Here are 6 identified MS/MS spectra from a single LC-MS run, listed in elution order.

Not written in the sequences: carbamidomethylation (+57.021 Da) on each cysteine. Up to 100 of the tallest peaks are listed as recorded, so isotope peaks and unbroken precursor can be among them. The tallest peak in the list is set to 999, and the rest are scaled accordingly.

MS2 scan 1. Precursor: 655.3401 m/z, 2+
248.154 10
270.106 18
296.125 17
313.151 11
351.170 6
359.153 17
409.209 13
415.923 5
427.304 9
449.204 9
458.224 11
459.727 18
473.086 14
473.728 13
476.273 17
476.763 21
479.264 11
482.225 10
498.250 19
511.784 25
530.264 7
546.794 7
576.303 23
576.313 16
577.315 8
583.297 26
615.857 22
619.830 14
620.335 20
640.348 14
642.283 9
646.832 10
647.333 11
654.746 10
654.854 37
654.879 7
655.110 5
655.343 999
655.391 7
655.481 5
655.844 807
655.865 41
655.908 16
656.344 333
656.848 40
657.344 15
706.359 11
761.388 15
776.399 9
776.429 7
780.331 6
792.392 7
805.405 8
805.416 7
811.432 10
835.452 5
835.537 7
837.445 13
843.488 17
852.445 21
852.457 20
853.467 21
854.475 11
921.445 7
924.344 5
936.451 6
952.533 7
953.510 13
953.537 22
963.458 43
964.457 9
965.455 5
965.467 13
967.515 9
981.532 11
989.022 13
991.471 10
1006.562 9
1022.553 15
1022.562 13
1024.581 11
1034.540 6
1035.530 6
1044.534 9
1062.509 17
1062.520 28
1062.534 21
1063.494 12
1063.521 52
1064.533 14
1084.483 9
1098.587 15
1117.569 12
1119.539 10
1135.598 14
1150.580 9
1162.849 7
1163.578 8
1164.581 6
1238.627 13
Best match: ASEAVGRYEVTK
How sure: 99%
Competing matches: none close
Chemical formula: C56H92N16O20; Precursor mass error: -1.3 ppm; Organism: Candidatus Lokiarchaeum
Fragment ions:
- 655.343: prec^2
- 655.844: prec^2 isotope
- 656.344: prec^2 2nd isotope
- 963.458: b9
- 656.848: prec^2 3rd isotope
- 1062.520: b10
- 511.784: y9^2
- 576.303: y10^2
- 853.467: y7 isotope
- 620.335: y11^2 isotope
- 852.457: y7
- 270.106: b3-H2O
- 359.153: b4
- 476.273: y4
- 619.830: y11^2
- 1022.562: y9
- 1238.627: y11
- 647.333: prec-NH3^2 isotope
- 854.475: y7 2nd isotope
- 458.224: b5
- 482.225: b9^2
- 646.832: prec-NH3^2
- 964.457: b9 isotope
- 1163.578: b11
- 1164.581: b11 isotope
- 965.455: b9 2nd isotope

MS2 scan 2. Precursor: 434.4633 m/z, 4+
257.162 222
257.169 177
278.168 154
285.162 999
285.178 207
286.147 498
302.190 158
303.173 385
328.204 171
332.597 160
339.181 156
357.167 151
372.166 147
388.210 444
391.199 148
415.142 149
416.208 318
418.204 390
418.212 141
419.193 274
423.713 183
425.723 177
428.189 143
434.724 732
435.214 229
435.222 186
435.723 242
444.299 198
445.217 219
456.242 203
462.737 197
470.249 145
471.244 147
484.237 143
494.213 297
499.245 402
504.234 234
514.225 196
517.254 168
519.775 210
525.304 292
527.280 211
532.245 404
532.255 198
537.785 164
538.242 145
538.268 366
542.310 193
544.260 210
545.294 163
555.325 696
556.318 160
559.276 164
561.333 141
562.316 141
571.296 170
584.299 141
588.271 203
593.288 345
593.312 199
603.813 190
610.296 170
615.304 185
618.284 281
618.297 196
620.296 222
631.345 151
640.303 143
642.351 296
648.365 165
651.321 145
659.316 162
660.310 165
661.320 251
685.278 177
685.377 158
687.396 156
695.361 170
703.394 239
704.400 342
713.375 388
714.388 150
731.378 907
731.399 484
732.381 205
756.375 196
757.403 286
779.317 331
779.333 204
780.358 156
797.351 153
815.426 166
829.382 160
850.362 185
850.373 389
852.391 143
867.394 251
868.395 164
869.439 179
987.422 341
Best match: RGAMTTIHAYTNDQR
How sure: 99%
Competing matches: none close
Chemical formula: C71H115N25O24S; Precursor mass error: -1.5 ppm; Organism: Candidatus Lokiarchaeum
Fragment ions:
- 285.162: b3
- 731.378: b7
- 286.147: y2-NH3
- 388.210: a4
- 532.245: y4
- 499.245: b5-H2O
- 418.204: y3
- 850.373: y7-NH3
- 713.375: b7-H2O
- 303.173: y2
- 593.288: b11-H2O^2
- 987.422: y8-NH3
- 416.208: b4
- 494.213: y8-NH3^2
- 867.394: y7
- 703.394: a7
- 732.381: b7 isotope
- 779.333: y6-NH3
- 618.297: b6
- 257.169: a3
- 425.723: b8-H2O^2
- 517.254: b5
- 660.310: y11^2
- 559.276: y9^2
- 868.395: y7 isotope
- 659.316: b12^2
- 372.166: internal-HAY
- 470.249: b9^2
- 651.321: y11-H2O^2
- 484.237: y12^3

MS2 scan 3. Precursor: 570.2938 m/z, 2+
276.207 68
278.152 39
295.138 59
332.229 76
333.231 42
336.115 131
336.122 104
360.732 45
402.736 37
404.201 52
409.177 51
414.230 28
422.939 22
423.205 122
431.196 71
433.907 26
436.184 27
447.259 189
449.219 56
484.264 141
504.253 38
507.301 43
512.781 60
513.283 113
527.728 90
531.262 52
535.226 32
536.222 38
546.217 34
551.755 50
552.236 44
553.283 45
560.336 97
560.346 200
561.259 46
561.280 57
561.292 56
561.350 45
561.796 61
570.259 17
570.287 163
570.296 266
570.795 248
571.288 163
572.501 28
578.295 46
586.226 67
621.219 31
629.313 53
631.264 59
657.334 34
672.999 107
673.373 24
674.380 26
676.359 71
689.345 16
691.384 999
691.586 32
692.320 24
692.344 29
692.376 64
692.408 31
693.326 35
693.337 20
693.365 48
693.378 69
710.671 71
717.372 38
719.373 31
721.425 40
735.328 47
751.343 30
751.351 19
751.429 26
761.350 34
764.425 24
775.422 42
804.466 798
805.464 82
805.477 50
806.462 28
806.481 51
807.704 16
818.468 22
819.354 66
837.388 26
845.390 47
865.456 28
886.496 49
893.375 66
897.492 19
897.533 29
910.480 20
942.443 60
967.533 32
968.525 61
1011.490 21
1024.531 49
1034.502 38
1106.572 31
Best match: DGYLMLDGKK
How sure: 99%
Competing matches: none close
Chemical formula: C50H82N12O16S; Precursor mass error: +3.3 ppm; Organism: Candidatus Lokiarchaeum
Fragment ions:
- 691.384: y6
- 804.466: y7
- 570.296: prec^2
- 570.795: prec^2 isotope
- 447.259: y4
- 484.264: y8^2
- 336.122: b3
- 560.336: y5
- 805.464: y7 isotope
- 332.229: y3
- 431.196: b4-H2O
- 561.796: prec-H2O^2 isotope
- 512.781: y9^2
- 561.292: prec-H2O^2
- 1024.531: y9
- 402.736: y7^2
- 693.326: b6
- 967.533: y8
- 806.462: y7 2nd isotope
- 673.373: y6-H2O

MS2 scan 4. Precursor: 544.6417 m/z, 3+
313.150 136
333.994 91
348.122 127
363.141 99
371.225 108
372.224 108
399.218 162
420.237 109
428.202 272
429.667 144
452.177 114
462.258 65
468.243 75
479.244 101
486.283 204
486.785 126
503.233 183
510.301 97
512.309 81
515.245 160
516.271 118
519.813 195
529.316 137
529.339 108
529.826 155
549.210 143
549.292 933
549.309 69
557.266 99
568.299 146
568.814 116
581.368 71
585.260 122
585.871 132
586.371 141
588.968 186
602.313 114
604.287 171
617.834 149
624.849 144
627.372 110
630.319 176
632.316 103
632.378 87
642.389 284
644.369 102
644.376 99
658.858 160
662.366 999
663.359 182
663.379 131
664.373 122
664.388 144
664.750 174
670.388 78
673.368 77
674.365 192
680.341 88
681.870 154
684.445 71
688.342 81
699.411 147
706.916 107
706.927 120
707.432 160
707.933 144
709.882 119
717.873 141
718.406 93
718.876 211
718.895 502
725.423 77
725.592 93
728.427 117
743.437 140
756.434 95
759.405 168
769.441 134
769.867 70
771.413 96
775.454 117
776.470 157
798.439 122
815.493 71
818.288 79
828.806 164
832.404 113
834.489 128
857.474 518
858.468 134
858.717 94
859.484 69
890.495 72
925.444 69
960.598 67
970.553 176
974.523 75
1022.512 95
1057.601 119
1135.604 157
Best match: SKIELATNLISDISK
How sure: 90%
Competing matches: none close
Chemical formula: C71H126N18O25; Precursor mass error: -6.7 ppm; Organism: Candidatus Lokiarchaeum
Fragment ions:
- 662.366: y6
- 549.292: y5
- 857.474: b8
- 642.389: b6
- 970.553: b9
- 743.437: b7
- 775.454: y7
- 420.237: b8-H2O^2
- 372.224: b7^2
- 644.369: y6-H2O
- 725.423: b7-H2O
- 462.258: y4

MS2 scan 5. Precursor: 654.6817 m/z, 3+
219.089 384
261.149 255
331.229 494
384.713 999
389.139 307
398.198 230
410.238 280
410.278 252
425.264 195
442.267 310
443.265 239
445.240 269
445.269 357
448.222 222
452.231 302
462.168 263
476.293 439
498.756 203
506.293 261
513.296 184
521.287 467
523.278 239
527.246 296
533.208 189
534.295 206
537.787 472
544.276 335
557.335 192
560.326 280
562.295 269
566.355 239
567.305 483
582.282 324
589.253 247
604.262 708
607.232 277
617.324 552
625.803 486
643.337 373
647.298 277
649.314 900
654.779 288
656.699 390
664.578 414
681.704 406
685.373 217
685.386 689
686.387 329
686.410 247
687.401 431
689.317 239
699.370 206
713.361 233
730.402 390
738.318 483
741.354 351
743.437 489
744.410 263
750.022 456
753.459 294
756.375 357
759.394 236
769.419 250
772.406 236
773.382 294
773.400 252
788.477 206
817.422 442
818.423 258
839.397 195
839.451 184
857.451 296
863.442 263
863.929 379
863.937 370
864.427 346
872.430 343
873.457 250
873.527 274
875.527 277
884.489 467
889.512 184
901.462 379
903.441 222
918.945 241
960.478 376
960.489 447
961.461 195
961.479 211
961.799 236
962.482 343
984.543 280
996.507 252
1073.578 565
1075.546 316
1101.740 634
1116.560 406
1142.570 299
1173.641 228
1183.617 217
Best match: NTLINSFVIGAM[Oxidation]GAEPALK
How sure: 90%
Competing matches: none close
Chemical formula: C87H144N22O27S; Precursor mass error: -3.0 ppm; Organism: Candidatus Lokiarchaeum
Fragment ions:
- 685.386: y7
- 1073.578: y11
- 331.229: y3
- 817.422: y16^2
- 960.478: y10
- 643.337: b6
- 686.387: y7 isotope
- 442.267: b4
- 452.231: y9^2
- 773.382: b7-NH3
- 984.543: b9-H2O
- 772.406: b7-H2O
- 903.441: y9
- 961.479: y10 isotope
- 557.335: y5

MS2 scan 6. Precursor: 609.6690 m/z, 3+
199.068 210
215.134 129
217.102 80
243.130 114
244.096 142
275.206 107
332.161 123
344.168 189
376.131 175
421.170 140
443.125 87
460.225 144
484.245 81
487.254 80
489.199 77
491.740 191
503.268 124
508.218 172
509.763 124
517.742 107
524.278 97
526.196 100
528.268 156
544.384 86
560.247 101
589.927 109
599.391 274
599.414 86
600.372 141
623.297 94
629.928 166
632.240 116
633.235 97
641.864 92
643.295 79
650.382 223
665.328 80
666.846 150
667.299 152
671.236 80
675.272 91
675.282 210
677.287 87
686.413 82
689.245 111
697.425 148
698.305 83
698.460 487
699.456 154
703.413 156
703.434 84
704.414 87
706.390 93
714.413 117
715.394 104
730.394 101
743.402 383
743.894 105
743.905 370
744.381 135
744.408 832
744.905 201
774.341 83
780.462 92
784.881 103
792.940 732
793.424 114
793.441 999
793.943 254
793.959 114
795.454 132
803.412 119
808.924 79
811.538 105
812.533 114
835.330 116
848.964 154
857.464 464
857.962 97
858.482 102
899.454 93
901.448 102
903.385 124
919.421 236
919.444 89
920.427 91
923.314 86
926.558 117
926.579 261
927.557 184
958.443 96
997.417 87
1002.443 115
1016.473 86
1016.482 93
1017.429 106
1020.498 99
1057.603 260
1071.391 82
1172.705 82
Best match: LEVGEEIMDLVGPLGKK
How sure: 99%
Competing matches: none close
Chemical formula: C81H139N19O26S; Precursor mass error: -0.4 ppm; Organism: Candidatus Lokiarchaeum
Fragment ions:
- 793.441: y15^2 isotope
- 792.940: y15^2
- 698.460: y7
- 857.464: y16^2
- 743.402: y14^2
- 743.905: y14^2 isotope
- 599.391: y6
- 1057.603: y10
- 793.943: y15^2 2nd isotope
- 650.382: y12^2
- 528.268: b5
- 699.456: y7 isotope
- 848.964: y16-NH3^2
- 926.558: y9
- 243.130: b2
- 275.206: y2
- 811.538: y8
- 901.448: b8
- 857.962: y16^2 isotope
- 706.390: y13-NH3^2
- 641.864: y12-NH3^2
- 1016.473: b9

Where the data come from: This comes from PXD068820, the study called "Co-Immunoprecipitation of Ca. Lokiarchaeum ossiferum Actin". The material is from Candidatus Lokiarchaeum ossiferum. The sample: material: formaldehyde-crosslinked cell lysate; treatment: anti-Lokiactin antibody pull-down; extract: immunoprecipitation, on-bead digest. The peptides result from digestion with trypsin. The spectra were recorded on timsTOF HT.